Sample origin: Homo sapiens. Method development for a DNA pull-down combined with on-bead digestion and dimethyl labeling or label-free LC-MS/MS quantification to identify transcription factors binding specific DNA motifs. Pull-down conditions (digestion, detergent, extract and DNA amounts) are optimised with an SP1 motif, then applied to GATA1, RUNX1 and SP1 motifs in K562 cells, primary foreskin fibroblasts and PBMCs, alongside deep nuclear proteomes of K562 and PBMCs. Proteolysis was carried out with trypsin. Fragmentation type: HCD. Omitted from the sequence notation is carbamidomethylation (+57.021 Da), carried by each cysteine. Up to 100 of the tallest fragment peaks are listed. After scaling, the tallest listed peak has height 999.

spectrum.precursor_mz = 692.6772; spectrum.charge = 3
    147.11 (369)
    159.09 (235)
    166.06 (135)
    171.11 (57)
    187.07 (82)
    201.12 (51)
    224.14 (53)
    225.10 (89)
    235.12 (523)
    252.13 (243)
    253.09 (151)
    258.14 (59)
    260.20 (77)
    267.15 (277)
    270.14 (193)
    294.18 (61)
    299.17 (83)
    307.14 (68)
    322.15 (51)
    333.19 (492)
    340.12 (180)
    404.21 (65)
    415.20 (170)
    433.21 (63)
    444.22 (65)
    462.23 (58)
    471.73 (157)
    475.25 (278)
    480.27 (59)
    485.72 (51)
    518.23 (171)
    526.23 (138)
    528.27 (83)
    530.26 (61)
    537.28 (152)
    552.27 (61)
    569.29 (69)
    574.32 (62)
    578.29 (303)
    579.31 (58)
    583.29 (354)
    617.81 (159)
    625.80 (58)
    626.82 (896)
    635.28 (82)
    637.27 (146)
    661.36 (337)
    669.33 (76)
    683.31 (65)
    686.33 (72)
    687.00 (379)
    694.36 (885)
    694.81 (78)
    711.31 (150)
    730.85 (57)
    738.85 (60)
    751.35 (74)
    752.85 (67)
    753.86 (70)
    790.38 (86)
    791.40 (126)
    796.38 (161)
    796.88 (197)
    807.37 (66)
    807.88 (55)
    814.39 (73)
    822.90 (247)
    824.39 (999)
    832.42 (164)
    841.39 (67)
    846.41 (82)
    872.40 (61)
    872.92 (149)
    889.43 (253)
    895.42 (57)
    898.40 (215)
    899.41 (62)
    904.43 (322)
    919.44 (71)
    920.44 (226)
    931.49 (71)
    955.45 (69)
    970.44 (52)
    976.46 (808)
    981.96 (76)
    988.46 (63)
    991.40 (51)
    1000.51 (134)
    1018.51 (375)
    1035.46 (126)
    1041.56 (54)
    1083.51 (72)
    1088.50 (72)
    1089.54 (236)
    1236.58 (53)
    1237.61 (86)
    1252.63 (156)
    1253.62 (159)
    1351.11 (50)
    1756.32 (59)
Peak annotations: 147.11 = y1, 159.09 = W immonium, 171.11 = b2, 299.17 = b3, 322.15 = internal PHS, 333.19 = y2, 340.12 = internal SHD, 444.22 = y3-H2O, 462.23 = y3, 569.29 = y9-H2O++, 578.29 = y9++, 617.81 = y10-H2O++, 626.82 = y10++, 687.00 = p-NH3+++, 751.35 = b14++, 752.85 = y12++, 796.38 = y13++, 796.88 = y13++ M+1, 807.37 = b8-NH3, 807.88 = b15++, 824.39 = b8, 832.42 = y6, 872.40 = b16++, 889.43 = y15++, 904.43 = b9-NH3, 931.49 = y7, 981.96 = y17++, 1000.51 = y8-H2O, 1018.51 = y8, 1252.63 = y10
Assignment: LGQSVSHDPHSVEQIEWK (almost certain)
Elemental formula: C91H138N26O30
Calculated monoisotopic mass: 2075.0072 Da
Mass error: +1.2 ppm
Share of listed intensity explained: 41%
Bonds covered: 14 of 17
Protein match: Tubulinyl-Tyr carboxypeptidase 1 (VASH1, Q7L8A9)
Organism: Homo sapiens
Precursor neutral mass: 2075.010 Da
Residues the ladder does not order: S4-V5, H7-D8, E13-Q14